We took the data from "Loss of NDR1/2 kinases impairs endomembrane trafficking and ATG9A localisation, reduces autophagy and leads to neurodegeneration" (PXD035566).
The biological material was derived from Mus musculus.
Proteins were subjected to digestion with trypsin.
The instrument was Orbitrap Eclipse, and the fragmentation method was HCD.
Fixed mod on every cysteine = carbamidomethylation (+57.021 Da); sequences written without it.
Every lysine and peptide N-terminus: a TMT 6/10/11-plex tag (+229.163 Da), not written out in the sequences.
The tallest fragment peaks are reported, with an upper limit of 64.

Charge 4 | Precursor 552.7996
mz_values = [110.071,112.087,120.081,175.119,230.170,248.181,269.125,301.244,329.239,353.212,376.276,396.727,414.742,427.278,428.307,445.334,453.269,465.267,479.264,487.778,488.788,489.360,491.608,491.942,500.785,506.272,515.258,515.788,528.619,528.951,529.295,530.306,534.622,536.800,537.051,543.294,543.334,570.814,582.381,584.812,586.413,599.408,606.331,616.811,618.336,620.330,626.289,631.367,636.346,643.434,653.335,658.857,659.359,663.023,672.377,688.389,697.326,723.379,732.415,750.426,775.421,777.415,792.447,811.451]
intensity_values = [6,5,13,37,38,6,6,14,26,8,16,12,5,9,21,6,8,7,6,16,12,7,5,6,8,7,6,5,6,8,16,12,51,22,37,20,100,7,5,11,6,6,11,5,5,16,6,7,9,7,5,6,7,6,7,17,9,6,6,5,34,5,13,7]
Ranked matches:
- VVDEREQM(+15.99)AISGGFIRR (0.99)
Modified residues: oxidation on M8; Theoretical neutral mass: 2207.1684 Da; Source protein: Synaptosomal-associated protein 25 (Snap25, P60879); Location: 120-136; Protein's organism: Mus musculus; Precursor neutral mass: 2207.169 Da
Peak labels:
mz,ion
112.087,R-NH3 immonium
120.081,F immonium
175.119,y1
230.170,cleaved tag
301.244,a1
329.239,b1
353.212,y6 2+
396.727,y7 2+
414.742,b5 2+
427.278,y3-NH3
428.307,b2
453.269,y8 2+
479.264,b6 2+
488.788,y9 2+
536.800,precursor-CH4SO 4+
537.051,precursor-CH4SO 4+ 13C
543.294,b7 2+
543.334,b3
616.811,b8 2+
631.367,y5-NH3
672.377,b4
688.389,y6-NH3
775.421,y7-NH3
792.447,y7
811.451,b5-NH3